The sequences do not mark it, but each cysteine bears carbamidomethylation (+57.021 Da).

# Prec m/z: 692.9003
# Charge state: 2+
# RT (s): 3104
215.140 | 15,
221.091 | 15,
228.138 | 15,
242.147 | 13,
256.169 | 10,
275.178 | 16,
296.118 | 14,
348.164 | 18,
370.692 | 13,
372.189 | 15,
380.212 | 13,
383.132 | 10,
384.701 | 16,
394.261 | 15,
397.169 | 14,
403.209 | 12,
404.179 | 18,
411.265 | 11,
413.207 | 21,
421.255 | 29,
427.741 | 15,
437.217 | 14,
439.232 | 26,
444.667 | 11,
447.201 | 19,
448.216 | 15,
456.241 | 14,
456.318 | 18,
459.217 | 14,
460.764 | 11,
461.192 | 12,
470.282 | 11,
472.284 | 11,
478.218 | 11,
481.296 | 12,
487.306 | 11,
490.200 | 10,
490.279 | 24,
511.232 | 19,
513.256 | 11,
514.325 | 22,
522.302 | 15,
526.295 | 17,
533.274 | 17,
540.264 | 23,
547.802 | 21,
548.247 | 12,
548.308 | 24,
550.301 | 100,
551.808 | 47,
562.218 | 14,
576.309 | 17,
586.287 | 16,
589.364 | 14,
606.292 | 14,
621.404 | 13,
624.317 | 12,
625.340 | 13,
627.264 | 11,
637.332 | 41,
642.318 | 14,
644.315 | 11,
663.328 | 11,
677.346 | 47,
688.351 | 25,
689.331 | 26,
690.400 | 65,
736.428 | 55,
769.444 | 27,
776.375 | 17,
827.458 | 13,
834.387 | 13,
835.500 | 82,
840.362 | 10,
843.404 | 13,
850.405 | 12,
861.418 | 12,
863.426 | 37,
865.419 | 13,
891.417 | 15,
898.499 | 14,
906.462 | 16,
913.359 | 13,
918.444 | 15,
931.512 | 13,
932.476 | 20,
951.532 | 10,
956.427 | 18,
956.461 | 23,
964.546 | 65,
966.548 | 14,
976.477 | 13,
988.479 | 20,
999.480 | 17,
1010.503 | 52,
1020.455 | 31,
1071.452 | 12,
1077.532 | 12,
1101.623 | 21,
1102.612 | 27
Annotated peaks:
589.364: y5
736.428: y6 +F
835.500: y7 +V
964.546: y8 +E
421.255: b4
550.301: b5 +E
522.302: a5
Proposed peptide: GLIHEVFTTVLR [90%]
Formula: C64H105N17O17; Theoretical neutral mass: 1383.7874 Da; Precursor mass error: -1.0 ppm; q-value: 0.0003; Source protein: FACT complex subunit SSRP1 (SSRP1, Q05153); Protein positions: 318-329; Precursor neutral mass: 1383.786 Da

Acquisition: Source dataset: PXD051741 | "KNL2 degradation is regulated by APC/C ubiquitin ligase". Sampled organism(s): Arabidopsis thaliana. Experimental condition: extract: IgG bead affinity purification, in-gel tryptic digest. Proteins were cut into peptides with trypsin. Instrument of acquisition: maXis.